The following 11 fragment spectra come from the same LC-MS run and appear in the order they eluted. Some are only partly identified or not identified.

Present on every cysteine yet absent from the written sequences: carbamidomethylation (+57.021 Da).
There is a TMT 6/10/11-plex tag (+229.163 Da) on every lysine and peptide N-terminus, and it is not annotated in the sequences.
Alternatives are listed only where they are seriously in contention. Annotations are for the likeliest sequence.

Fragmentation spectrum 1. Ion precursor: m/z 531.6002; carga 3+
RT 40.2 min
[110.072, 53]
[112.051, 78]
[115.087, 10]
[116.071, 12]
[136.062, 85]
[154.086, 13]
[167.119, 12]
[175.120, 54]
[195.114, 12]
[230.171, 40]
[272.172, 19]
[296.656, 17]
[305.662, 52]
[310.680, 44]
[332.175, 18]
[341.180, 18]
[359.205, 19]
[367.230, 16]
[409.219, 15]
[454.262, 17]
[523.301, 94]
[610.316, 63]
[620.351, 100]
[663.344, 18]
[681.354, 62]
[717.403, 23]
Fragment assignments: y1 (175.120) | y5 (523.301) | y6 (620.351) | y6^2 (310.680) | y7 (717.403) | y7^2 (359.205) | b1 (367.230) | b2 (454.262) | y4-17 (409.219) | b4-98 (610.316) | b4-98^2 (305.662) | b5-98 (681.354) | b5-98^2 (341.180) | internal PP-28 (167.119) | internal PP (195.114) | imm(H) (110.072) | tag ion (230.171)
Best candidate: HSSS(+79.97)APPPPPPGR (confidence 60%) or HSS(+79.97)SAPPPPPPGR (confidence 35%)

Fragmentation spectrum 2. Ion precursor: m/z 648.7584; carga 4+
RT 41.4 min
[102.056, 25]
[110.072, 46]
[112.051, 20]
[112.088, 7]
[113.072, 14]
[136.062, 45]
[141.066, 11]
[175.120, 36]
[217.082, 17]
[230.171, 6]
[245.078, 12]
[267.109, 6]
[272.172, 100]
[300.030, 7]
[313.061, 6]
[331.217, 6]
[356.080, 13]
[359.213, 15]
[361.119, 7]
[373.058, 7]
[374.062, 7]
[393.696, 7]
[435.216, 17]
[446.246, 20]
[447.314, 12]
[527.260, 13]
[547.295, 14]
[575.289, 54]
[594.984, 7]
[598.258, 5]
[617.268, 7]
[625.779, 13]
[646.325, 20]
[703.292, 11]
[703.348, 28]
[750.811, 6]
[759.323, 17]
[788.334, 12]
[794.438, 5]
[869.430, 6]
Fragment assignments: y1 (175.120) | y2 (272.172) | b1 (359.213) | b2 (446.246) | b3 (575.289) | b4 (646.325) | b5 (703.348) | y5-98 (527.260) | y8-98 (869.430) | y8-98^2 (435.216) | y11-98^2 (625.779) | a1 (331.217) | a3 (547.295) | internal SE (217.082) | internal ED (245.078) | internal EH (267.109) | imm(E) (102.056) | imm(H) (110.072) | imm(R-17) (112.088) | tag ion (230.171)
Best candidate: ESEAGT(+79.97)GSSEHEDGEREGS(+79.97)PR (confidence 55%) or ESEAGTGS(+79.97)SEHEDGEREGS(+79.97)PR (confidence 25%) or ESEAGTGSS(+79.97)EHEDGEREGS(+79.97)PR (confidence 20%)

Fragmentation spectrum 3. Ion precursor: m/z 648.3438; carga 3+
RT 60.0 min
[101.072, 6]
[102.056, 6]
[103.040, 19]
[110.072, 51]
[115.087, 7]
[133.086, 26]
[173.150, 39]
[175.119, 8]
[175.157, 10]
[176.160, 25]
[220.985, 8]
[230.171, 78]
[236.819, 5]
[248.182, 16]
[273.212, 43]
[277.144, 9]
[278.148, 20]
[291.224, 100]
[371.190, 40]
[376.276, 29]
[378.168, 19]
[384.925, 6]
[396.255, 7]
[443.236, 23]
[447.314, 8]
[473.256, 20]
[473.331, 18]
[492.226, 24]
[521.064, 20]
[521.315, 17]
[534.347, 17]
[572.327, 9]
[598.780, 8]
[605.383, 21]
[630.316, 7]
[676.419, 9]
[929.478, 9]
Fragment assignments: y1 (376.276) | y2 (447.314) | y3 (534.347) | y4 (605.383) | y5 (676.419) | b4^2 (378.168) | b6^2 (492.226) | b8^2 (598.780) | b6-98^2 (443.236) | tag ion (230.171)
Best candidate: SRS(+79.97)DIDVNAAASAK (confidence 55%) or S(+79.97)RSDIDVNAAASAK (confidence 45%)

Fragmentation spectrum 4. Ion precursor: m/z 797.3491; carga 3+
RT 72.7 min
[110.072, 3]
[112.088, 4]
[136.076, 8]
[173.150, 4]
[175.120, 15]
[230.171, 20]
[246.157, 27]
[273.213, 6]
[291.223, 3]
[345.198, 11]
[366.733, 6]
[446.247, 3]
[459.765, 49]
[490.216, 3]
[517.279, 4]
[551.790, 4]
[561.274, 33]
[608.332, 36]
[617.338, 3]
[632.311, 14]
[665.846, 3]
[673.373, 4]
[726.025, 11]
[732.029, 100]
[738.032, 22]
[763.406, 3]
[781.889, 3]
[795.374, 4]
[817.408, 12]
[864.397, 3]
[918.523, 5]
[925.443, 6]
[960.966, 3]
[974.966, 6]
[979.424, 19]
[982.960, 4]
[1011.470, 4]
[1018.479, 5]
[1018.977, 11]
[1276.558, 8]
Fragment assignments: y1 (175.120) | y2 (246.157) | y4^2 (366.733) | y6 (918.523) | y6^2 (459.765) | y7^2 (517.279) | b1 (345.198) | b2 (446.247) | b3 (561.274) | b4 (632.311) | b5 (795.374) | y8-98^2 (551.790) | y9-98^2 (608.332) | y10-98^2 (665.846) | b6-98 (864.397) | b7-98 (979.424) | internal GEKE (673.373) | imm(R-17) (112.088) | imm(Y) (136.076) | tag ion (230.171)
Best candidate: DTDAYS(+79.97)DLS(+79.97)DGEKEAR (confidence 99%)
Formula: C87[13C]8H152N22[15N]2O43P2

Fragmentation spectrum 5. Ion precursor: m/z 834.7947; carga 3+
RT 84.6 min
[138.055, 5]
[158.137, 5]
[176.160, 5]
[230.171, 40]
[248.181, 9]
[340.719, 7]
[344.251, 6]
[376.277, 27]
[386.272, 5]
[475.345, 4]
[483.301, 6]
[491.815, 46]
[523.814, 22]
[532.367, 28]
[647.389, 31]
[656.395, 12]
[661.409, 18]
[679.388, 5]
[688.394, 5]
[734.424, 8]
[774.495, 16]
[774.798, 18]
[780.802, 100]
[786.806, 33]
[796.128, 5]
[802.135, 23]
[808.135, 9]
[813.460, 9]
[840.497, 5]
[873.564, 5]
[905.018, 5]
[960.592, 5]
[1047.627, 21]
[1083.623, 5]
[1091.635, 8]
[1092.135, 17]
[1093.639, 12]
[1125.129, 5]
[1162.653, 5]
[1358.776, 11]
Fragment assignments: y1 (376.277) | y2 (475.345) | y3 (532.367) | y4 (661.409) | y5 (774.495) | y6 (873.564) | y7 (960.592) | y8 (1047.627) | y9 (1162.653) | y11 (1358.776) | b1 (386.272) | b5-98^2 (523.814) | b8-98^2 (679.388) | parent-98^3 (802.135) | parent-64^3 (813.460) | tag ion (230.171)
Best candidate: RM(+15.99)SKS(+79.97)PVDSSVLEGVK (confidence 85%) or RM(+15.99)S(+79.97)KSPVDSSVLEGVK (confidence 10%)
Formula: C96[13C]12H188N24[15N]3O35PS

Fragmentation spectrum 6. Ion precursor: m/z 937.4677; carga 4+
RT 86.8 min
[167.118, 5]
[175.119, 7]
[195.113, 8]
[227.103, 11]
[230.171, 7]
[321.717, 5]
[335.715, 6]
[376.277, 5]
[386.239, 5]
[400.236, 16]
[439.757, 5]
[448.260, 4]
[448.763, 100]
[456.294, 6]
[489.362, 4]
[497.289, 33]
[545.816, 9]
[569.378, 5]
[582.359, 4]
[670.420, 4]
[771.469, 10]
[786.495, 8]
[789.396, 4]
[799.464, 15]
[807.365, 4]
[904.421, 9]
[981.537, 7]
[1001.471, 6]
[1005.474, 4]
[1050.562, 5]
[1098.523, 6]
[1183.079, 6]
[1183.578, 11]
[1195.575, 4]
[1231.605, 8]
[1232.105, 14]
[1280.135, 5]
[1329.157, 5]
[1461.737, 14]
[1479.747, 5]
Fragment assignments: y1 (175.119) | y4 (456.294) | y5 (569.378) | y9 (981.537) | b5 (670.420) | b5^2 (335.715) | b6 (799.464) | b6^2 (400.236) | b7^2 (448.763) | b8^2 (497.289) | b9^2 (545.816) | y10-98 (1050.562) | y14-98 (1461.737) | y22-98^2 (1183.079) | y23-98^2 (1231.605) | y24-98^2 (1280.135) | b4-17 (582.359) | b7-18^2 (439.757) | a6 (771.469) | internal PP-28 (167.118) | internal PP (195.113) | internal EP (227.103) | tag ion (230.171) | y22-98^2 iso1 (1183.578) | y23-98^2 iso1 (1232.105)
Best candidate: RAAAAEPPPPPPPPPREDDPAQDS(+79.97)GPEELPLAR (confidence 90%)
Formula: C158[13C]4H254N44[15N]O55P

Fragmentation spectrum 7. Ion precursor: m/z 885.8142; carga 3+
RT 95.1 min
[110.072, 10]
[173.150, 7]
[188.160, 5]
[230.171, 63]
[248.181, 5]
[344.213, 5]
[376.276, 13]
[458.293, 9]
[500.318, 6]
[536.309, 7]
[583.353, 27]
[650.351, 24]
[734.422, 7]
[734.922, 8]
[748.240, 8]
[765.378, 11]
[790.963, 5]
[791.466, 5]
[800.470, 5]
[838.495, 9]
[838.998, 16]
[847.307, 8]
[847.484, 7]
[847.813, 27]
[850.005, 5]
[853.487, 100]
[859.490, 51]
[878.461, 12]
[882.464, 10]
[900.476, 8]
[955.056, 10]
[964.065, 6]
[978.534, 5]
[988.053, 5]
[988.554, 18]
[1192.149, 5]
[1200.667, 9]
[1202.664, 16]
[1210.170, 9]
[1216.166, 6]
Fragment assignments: y1 (376.276) | y2 (536.309) | y3 (650.351) | y4 (765.378) | y5 (878.461) | y10^2 (838.495) | y13^2 (988.053) | b1 (344.213) | b2 (500.318) | b3-98 (583.353) | b6-98 (882.464) | b9-98^2 (734.422) | b10-98^2 (790.963) | tag ion (230.171) | b9-98^2 iso1 (734.922) | b10-98^2 iso1 (791.466) | y10^2 iso1 (838.998)
Best candidate: NRT(+79.97)PSDVKELVLDNCK (confidence 95%)
Formula: C102[13C]12H195N27[15N]3O37PS

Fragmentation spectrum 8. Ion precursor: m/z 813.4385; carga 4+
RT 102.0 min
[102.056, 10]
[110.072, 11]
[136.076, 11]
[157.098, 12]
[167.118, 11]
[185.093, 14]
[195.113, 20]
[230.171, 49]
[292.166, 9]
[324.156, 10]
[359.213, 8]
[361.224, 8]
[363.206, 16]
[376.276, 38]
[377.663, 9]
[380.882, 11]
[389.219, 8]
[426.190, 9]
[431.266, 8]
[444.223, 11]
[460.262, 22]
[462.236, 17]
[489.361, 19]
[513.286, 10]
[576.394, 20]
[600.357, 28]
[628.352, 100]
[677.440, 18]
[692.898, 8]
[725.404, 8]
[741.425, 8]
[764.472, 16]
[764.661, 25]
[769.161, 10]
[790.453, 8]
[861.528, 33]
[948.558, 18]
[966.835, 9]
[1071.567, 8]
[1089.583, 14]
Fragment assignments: y1 (376.276) | y2 (489.361) | y3 (576.394) | y4 (677.440) | y5 (764.472) | y6 (861.528) | y6^2 (431.266) | y7 (948.558) | y11^2 (692.898) | y12^2 (741.425) | b1 (359.213) | b2 (460.262) | b4 (628.352) | b5 (725.404) | b9-98 (1089.583) | a4 (600.357) | internal PS-28 (157.098) | internal PP-28 (167.118) | internal PS (185.093) | internal PP (195.113) | internal PPP (292.166) | internal PPE (324.156) | internal PAPP (363.206) | internal PPPP (389.219) | imm(E) (102.056) | tag ion (230.171)
Best candidate: ETPAPPPST(+79.97)PPPPPPPPPEISPSTSLK (confidence 65%) or ETPAPPPS(+79.97)TPPPPPPPPPEISPSTSLK (confidence 35%)

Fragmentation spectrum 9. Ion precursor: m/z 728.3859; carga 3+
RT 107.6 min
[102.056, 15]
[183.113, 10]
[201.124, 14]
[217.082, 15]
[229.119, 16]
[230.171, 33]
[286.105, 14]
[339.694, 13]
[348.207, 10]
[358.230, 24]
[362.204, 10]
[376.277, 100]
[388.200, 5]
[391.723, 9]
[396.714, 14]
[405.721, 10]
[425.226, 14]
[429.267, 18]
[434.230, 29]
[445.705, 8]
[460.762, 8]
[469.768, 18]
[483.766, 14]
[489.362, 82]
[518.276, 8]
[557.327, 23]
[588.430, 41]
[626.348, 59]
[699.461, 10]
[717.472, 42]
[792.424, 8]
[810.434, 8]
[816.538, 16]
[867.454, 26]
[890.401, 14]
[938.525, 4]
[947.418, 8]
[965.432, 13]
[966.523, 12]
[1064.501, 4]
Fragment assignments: y1 (376.277) | y2 (489.362) | y3 (588.430) | y4 (717.472) | y5 (816.538) | b1 (358.230) | b2 (429.267) | b3 (557.327) | b7 (965.432) | b8 (1064.501) | y4-18 (699.461) | b4-98 (626.348) | b6-98 (810.434) | b6-18 (890.401) | b7-98 (867.454) | b7-18 (947.418) | b8-98 (966.523) | internal EV-28 (201.124) | internal SE (217.082) | internal EV (229.119) | imm(E) (102.056) | tag ion (230.171)
Best candidate: QAQS(+79.97)PSGVSSEVEVLK (confidence 99%)
Formula: C85[13C]8H158N21[15N]2O34P

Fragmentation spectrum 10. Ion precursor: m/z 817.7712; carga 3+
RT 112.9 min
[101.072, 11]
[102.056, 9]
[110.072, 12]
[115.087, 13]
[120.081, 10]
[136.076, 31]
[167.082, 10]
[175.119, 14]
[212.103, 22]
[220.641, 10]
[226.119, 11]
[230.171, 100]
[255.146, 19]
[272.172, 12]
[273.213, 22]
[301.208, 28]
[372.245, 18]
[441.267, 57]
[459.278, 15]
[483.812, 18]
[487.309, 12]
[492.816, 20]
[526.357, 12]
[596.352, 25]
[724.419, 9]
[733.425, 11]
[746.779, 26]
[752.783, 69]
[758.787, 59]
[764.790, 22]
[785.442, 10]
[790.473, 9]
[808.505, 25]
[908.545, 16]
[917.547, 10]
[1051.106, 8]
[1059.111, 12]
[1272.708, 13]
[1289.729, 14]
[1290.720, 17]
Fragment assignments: y1 (175.119) | y2 (272.172) | y5 (596.352) | y7 (808.505) | b1 (301.208) | b2 (372.245) | y2-17 (255.146) | y12-98 (1289.729) | b3-98 (441.267) | b6-98^2 (483.812) | a1 (273.213) | internal PAK (526.357) | tag ion (230.171)
Best candidate: AAS(+79.97)PAKPSS(+79.97)LDLVPNLPR (confidence 50%) or AAS(+79.97)PAKPS(+79.97)SLDLVPNLPR (confidence 30%) or AASPAKPS(+79.97)S(+79.97)LDLVPNLPR (confidence 10%)

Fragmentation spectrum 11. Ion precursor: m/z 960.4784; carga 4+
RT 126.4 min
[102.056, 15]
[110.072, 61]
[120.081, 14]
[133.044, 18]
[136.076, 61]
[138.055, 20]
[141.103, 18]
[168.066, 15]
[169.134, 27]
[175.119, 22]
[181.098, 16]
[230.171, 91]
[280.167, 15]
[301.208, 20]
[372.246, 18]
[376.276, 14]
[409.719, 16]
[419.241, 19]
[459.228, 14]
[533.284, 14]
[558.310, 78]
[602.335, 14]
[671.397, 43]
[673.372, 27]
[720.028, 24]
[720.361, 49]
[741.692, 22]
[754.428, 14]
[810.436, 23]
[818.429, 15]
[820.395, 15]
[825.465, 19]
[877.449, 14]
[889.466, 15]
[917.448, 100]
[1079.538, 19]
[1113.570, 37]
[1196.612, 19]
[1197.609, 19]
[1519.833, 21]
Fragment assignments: y1 (175.119) | y3 (419.241) | y4 (533.284) | y7 (820.395) | y8 (917.448) | y8^2 (459.228) | y10 (1113.570) | b1 (301.208) | b2 (372.246) | b4 (558.310) | b5 (671.397) | b6 (818.429) | b7 (889.466) | y11-98 (1196.612) | y14-98 (1519.833) | b6-64 (754.428) | b7-64 (825.465) | internal KED (602.335) | internal AKED (673.372) | imm(E) (102.056) | imm(H) (110.072) | imm(F) (120.081) | imm(C(cam)) (133.044) | imm(Y) (136.076) | tag ion (230.171) | y11-98 iso1 (1197.609)
Best candidate: AAADLM(+15.99)AYCEAHAKEDPLLT(+79.97)PVPASENPFR (confidence 90%)
Formula: C160[13C]8H263N40[15N]2O54PS2

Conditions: Organism: Mus musculus. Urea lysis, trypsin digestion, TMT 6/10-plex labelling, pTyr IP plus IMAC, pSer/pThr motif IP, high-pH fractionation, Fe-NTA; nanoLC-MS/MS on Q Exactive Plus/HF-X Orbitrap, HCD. Conditions of this sample: method: TMT labelled, phosphopeptide enrichment, LC-MS/MS. Proteins were cut into peptides with trypsin. Fragmentation: HCD.